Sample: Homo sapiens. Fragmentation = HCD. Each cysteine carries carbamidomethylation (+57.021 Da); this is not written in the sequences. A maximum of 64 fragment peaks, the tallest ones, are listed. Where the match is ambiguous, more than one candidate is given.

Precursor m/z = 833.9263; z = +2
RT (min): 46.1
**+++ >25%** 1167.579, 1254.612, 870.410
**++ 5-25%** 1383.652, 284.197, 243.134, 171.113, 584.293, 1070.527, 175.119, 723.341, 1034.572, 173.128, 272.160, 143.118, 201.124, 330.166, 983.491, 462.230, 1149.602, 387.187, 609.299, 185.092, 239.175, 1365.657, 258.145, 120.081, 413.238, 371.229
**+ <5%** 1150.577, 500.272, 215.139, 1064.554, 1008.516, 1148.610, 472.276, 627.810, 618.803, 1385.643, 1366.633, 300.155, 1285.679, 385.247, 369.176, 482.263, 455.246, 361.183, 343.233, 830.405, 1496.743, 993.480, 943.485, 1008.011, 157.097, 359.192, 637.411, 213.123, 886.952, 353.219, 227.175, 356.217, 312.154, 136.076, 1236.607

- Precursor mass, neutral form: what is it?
  Take the m/z, subtract 1.00728, multiply what remains by 2, and you get 1665.838 Da.

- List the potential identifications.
  GLLESPSIFNFTADR
Conf.: near certain

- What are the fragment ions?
  120.081	imm(F)
143.118	a2
157.097	internal-SP-28
171.113	b2
173.128	internal-SI-28
175.119	y1
185.092	internal-SP
201.124	internal-SI
215.139	internal-LE-28
227.175	internal-LL
243.134	internal-LE
284.197	b3
312.154	internal-LES-18
330.166	internal-LES
356.217	internal-LLE
361.183	y3
385.247	a4
413.238	b4
462.230	y4
472.276	a5
482.263	b5-18
500.272	b5
584.293	y10(2+)
609.299	y5
618.803	y11-18(2+)
627.810	y11(2+)
723.341	y6
870.410	y7
983.491	y8
1070.527	y9
1167.579	y10
1236.607	y11-18
1254.612	y11
1366.633	y12-17
1383.652	y12
1496.743	y13

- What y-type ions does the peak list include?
  y1, y3, y4, y5, y6, y7, y8, y9, y10, y11, y12 and y13.

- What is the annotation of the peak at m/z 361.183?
  m/z 361.183 is labelled y3, which refers to the last 3 residues (ADR), charge 1+.

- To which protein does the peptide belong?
  La-related protein 4B (LARP4B, Q92615), residues 430 to 444.